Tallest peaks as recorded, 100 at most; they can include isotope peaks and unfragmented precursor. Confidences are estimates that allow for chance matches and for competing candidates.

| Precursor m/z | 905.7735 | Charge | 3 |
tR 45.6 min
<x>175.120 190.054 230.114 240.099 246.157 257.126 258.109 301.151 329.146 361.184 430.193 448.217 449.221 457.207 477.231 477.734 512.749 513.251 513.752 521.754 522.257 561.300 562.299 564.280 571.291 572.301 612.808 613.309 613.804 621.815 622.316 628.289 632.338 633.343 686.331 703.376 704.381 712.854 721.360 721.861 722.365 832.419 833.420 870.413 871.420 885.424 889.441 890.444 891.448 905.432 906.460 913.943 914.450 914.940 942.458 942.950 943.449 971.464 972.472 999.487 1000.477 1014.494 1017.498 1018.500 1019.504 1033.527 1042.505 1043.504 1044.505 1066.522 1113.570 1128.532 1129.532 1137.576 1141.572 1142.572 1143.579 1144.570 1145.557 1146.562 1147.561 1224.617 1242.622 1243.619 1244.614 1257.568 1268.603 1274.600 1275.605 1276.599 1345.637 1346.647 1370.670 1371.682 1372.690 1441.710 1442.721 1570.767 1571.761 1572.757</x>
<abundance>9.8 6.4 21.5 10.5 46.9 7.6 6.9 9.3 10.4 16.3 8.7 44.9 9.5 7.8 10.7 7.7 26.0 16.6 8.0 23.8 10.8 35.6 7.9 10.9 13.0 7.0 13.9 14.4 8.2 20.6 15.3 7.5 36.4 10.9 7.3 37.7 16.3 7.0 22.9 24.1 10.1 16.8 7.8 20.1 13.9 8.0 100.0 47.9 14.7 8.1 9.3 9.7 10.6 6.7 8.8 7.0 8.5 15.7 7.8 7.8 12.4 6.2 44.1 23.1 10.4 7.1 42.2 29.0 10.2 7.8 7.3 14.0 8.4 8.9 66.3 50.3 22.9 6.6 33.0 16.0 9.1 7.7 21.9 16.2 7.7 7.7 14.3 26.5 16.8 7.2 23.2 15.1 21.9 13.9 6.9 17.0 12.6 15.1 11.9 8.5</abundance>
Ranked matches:
* (+43.01)-C(+57.02)QRAKLEAAVAEAEQQGEAALSDAR, 98%
Modified residues: carbamylation on the N-terminus and carbamidomethylation on C1
Molecular formula: C109H183N37O42S
Theoretical neutral mass: 2714.3042 Da
Error: -2.0 ppm
Explained intensity: 60%
Backbone bonds with an ion: 13 of 24
From protein: Keratin, type II cuticular Hb5 (KRT85, P78386)
Organism: Homo sapiens
Observed mass: 2714.299 Da
Stretches of unproven order: C1-E12
Labelled peaks: 175.120 y1 | 230.114 internal EQ-CO | 240.099 internal EQ-H2O | 246.157 y2 | 257.126 internal QQ | 258.109 internal EQ | 329.146 internal AEQ | 361.184 y3 | 448.217 y4 | 449.221 y4 iso1 | 457.207 internal AEQQ | 561.300 y5 | 562.299 y5 iso1 | 564.280 y11-H2O++ | 612.808 b11-NH3++ | 613.309 b11-NH3++ iso1 | 632.338 y6 | 633.343 y6 iso1 | 703.376 y7 | 704.381 y7 iso1 | 712.854 b13-NH3++ | 721.360 b13++ | 721.861 b13++ iso1 | 722.365 b13++ iso2 | 832.419 y8 | 833.420 y8 iso1 | 889.441 y9 | 890.444 y9 iso1 | 891.448 y9 iso2 | 913.943 b16++ | 914.450 b16++ iso1 | 942.458 b17++ | 999.487 y10-H2O | 1000.477 y10-NH3 | 1017.498 y10 | 1018.500 y10 iso1 | 1019.504 y10 iso2 | 1042.505 b19++ | 1128.532 y11-NH3 | 1129.532 y11-NH3 iso1 | 1145.557 y11 | 1146.562 y11 iso1 | 1147.561 y11 iso2 | 1224.617 b11-NH3 | 1257.568 y12-NH3 | 1274.600 y12 | 1275.605 y12 iso1 | 1276.599 y12 iso2 | 1345.637 y13 | 1346.647 y13 iso1 | 1570.767 b14 | 1571.761 b14 iso1 | 1572.757 b14 iso2

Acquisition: Species: Homo sapiens. Digestion of the proteins employed trypsin. Fragmentation type: HCD.